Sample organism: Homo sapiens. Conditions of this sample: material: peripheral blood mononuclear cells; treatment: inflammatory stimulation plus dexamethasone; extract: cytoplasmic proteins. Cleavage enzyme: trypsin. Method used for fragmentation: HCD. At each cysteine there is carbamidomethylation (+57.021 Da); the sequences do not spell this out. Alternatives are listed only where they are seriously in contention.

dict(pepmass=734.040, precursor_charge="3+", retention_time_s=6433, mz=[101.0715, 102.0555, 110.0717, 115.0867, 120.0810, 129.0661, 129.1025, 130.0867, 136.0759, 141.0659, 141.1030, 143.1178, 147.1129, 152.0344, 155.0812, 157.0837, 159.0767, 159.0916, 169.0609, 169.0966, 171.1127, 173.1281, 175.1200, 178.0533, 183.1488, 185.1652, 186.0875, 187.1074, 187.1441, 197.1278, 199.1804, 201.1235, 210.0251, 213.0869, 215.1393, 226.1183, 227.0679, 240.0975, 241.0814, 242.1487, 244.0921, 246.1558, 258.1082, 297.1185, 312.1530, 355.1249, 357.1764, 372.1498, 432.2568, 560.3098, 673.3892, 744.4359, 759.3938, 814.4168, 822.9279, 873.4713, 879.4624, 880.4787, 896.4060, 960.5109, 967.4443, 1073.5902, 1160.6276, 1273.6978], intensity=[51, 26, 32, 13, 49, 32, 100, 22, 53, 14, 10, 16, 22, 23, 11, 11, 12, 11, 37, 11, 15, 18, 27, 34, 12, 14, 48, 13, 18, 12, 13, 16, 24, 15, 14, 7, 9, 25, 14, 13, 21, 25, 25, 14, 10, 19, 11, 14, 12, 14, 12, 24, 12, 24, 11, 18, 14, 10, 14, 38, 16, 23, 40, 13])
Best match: GQQEIQDQLSLSEALQREK
Match probability: 90%
PTMs: none | Molecular formula: C91H154N28O35 | Calculated monoisotopic mass: 2199.1131 Da | Matched intensity: 44% | Source protein: Interferon-induced GTP-binding protein Mx1 (MX1, P20591) | Position in protein: 282-300 | Organism: Homo sapiens | Order not fixed by the main ion series: G1-Q2, Q3-E4, Q6-Q8, R17-E18
Annotation: y1 147.1129 | y3 432.2568 | y4 560.3098 | y5 673.3892 | y6 744.4359 | y7 873.4713 | y8 960.5109 | y9 1073.5902 | y10 1160.6276 | y11 1273.6978 | y14++ 822.9279 | y15++ 879.4624 | b2 186.0875 | y1-H2O 129.1025 | y1-NH3 130.0867 | y14-NH3++ 814.4168 | b2-NH3 169.0609 | b3-NH3 297.1185 | int. IQD 357.1764 | int. QDQ 372.1498 | imm Q 101.0715 | imm E 102.0555